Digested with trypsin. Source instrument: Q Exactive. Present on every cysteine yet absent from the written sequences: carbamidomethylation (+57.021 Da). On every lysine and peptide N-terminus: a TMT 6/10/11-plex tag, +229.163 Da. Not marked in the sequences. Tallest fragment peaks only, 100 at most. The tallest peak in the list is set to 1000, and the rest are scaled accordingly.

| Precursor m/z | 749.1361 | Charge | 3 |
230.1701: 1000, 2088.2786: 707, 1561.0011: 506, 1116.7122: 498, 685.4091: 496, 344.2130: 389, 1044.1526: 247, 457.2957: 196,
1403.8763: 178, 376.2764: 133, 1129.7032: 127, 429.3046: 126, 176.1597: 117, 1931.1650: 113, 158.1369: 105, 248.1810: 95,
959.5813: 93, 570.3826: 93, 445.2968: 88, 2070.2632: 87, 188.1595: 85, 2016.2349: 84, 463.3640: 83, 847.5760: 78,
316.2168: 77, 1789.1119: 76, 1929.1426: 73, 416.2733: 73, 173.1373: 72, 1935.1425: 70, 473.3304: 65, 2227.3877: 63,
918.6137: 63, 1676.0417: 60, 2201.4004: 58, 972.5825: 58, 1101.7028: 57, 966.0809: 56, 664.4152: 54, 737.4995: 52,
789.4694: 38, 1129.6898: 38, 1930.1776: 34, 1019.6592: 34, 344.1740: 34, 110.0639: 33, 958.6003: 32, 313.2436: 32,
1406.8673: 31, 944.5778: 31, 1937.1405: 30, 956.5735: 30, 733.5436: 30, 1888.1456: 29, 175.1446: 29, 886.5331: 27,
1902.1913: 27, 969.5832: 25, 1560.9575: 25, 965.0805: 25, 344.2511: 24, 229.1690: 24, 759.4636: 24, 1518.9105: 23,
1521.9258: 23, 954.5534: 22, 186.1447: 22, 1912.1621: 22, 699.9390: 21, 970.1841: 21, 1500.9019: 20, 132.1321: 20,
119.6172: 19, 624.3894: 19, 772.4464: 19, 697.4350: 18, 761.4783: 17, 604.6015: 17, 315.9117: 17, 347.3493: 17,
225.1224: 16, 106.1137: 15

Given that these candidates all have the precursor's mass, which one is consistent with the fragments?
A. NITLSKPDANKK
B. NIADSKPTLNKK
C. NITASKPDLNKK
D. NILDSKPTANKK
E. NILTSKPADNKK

D, sequence NILDSKPTANKK. Matches among the b and y ions: 9 for A, 7 for B, 7 for C, 18 for D and 9 for E.

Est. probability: 99%
Peak assignments: y1 +K at 376.2764; y2 +K at 733.5436; y3 +N at 847.5760; y4 +A at 918.6137; y5 +T at 1019.6592; y6 +P at 1116.7122; y7 2+ +K at 737.4995; y8 +S at 1561.0011; y9 +D at 1676.0417; y10 +L at 1789.1119; y11 +I at 1902.1913; b1 +N at 344.2130; b2 +I at 457.2957; b3 +L at 570.3826; b4 +D at 685.4091; b5 +S at 772.4464; b6 +K at 1129.7032; b8 2+ +PT at 664.4152; y10-NH3 2+ at 886.5331; a1 at 316.2168; a2 at 429.3046; a6 at 1101.7028; internal SK at 445.2968; cleaved tag at 230.1701